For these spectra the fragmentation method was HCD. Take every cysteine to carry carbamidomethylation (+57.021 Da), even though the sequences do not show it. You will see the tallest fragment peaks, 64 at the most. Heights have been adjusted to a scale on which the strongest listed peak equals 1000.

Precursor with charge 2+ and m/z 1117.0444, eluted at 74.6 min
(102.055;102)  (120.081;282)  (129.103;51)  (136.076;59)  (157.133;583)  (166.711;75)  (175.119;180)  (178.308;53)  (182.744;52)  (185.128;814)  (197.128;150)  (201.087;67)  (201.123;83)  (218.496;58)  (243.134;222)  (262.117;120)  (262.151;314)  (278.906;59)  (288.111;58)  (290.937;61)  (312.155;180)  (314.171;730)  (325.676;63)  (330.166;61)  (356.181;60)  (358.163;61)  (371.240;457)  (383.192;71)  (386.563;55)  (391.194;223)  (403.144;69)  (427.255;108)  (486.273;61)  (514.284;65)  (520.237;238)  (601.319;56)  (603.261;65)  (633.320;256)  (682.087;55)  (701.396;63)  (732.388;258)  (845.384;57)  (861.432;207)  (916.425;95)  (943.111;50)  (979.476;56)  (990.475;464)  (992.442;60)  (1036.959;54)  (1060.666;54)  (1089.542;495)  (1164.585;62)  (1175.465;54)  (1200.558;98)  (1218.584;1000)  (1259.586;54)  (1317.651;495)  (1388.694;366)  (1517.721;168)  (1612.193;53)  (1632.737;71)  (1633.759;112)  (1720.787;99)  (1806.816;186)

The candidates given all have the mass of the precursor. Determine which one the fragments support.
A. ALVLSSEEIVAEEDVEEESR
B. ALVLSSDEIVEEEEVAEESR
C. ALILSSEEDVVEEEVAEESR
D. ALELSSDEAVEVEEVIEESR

ALELSSDEAVEVEEVIEESR, candidate D. A count of matched b and y ions gives 5 for A, 5 for B, 5 for C and 21 for D.

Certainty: secure, 99%
Matched peaks: 1218.584 [y10]; 185.128 [b2]; 314.171 [b3]; 157.133 [a2]; 1089.542 [y9]; 1317.651 [y11]; 990.475 [y8]; 1388.694 [y12]; 262.151 [y2]; 732.388 [y6]; 633.320 [y5]; 520.237 [y4]; 391.194 [y3]; 243.134 [LE internal]; 861.432 [y7]; 1806.816 [y16]; 175.119 [y1]; 312.155 [ELS-H2O internal]; 1517.721 [y13]; 427.255 [b4]; 102.055 [Imm-E]; 916.425 [b9]; 201.123 [LS internal]; 403.144 [SDEA internal]; 201.087 [EA internal]; 514.284 [b5]; 330.166 [ELS internal]; 358.163 [EVE internal]; 845.384 [b8]; 601.319 [b6]